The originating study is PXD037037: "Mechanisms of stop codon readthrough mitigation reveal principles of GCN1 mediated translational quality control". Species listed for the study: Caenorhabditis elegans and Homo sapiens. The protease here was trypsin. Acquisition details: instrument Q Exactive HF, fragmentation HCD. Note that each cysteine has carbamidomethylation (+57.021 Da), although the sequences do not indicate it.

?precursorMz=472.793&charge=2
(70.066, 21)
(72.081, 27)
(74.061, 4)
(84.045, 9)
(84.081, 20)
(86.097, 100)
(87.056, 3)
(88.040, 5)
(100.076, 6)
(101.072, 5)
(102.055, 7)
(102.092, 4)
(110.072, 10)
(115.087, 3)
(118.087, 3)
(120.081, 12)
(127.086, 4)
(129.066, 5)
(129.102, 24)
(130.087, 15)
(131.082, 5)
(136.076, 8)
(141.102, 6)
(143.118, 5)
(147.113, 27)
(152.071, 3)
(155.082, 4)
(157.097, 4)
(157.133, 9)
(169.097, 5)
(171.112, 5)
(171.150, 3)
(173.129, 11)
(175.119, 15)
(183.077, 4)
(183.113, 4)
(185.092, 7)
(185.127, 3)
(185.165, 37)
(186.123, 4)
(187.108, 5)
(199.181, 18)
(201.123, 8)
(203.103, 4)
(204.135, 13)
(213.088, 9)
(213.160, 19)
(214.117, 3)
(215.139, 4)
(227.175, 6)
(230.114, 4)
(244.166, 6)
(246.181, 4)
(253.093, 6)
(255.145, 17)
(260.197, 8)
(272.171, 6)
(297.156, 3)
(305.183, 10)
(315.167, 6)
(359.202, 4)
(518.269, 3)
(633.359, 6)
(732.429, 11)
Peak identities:
147.11  y(1)+ +K
204.14  y(2)+ +G
305.18  y(3)+ +T
633.36  y(6)+ +NTI
732.43  y(7)+ +V
213.16  b(2)+ +LV
129.10  y(1)-H2O+
130.09  y(1)-NH3+
186.12  y(2)-H2O+
187.11  y(2)-NH3+
201.12  y(4)-NH3++
185.17  a(2)+
214.12  internal-VN
215.14  internal-TI
297.16  internal-VNT-H2O
315.17  internal-VNT
72.08  V immonium
74.06  T immonium
84.08  K-NH3 immonium
86.10  L/I immonium
87.06  N immonium
Suggested sequence: LVVNTITGK (0.99)
Modifications: none
Molecular formula: C42H77N11O13
Cleavages seen: 5 of 8
Protein's organism: Caenorhabditis elegans
Neutral mass: 943.571 Da
Order not shown by the fragments: L1-V2, N4-I6